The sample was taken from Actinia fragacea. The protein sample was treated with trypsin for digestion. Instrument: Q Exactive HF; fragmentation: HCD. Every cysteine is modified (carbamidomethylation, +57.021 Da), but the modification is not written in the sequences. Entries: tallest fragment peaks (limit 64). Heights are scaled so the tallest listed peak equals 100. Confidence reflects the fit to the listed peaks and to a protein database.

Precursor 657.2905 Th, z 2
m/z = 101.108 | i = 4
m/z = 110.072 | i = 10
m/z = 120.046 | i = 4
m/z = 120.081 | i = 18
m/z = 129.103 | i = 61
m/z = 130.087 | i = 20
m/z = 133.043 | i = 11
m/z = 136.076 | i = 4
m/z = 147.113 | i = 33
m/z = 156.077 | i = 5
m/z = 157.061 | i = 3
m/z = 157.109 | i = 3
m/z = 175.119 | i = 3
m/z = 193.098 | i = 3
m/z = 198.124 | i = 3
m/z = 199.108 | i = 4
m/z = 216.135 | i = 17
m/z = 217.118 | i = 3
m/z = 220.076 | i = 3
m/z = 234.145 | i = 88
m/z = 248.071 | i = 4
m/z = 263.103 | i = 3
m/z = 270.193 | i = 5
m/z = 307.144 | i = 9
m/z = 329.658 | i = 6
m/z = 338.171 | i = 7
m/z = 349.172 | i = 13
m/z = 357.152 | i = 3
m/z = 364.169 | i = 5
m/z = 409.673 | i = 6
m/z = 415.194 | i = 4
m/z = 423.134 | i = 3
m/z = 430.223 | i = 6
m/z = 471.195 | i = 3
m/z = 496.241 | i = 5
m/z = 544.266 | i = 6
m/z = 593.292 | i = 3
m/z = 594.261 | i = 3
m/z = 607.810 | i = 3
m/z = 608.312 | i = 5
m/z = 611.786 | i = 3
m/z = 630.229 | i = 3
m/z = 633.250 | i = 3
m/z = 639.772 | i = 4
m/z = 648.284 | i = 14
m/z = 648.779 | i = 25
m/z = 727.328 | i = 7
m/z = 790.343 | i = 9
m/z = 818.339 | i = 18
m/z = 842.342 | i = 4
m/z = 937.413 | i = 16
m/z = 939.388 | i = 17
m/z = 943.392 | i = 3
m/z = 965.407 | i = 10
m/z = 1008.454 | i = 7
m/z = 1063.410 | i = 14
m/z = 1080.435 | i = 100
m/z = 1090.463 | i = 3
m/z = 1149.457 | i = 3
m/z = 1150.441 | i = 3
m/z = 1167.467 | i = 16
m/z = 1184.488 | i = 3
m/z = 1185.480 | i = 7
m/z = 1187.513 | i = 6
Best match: RLCNNCFDSK
Confidence: secure
Mods: only the fixed ones; Elemental formula: C52H84N18O18S2; Monoisotopic mass: 1312.5652 Da; Explained intensity: 77%; Backbone bonds with an ion: 8 of 9; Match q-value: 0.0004; Order taken from the database: R1-L2
Fragment assignments: {"101.108": "immonium K", "120.081": "immonium F", "129.103": "y1-H2O+", "130.087": "y1-NH3+", "133.043": "immonium C(cam)", "147.113": "y1+", "216.135": "y2-H2O+", "217.118": "y2-NH3+", "234.145": "y2+", "263.103": "internal FD", "270.193": "b2+", "329.658": "b5++", "349.172": "y3+", "409.673": "b6++", "423.134": "internal CFD", "430.223": "b3+", "496.241": "y4+", "544.266": "b4+", "648.284": "parent-H2O++", "648.779": "parent-NH3++", "790.343": "a6+", "818.339": "b6+", "937.413": "a7+", "965.407": "b7+", "1063.410": "b8-NH3+", "1080.435": "b8+", "1149.457": "b9-H2O+", "1150.441": "b9-NH3+", "1167.467": "b9+"}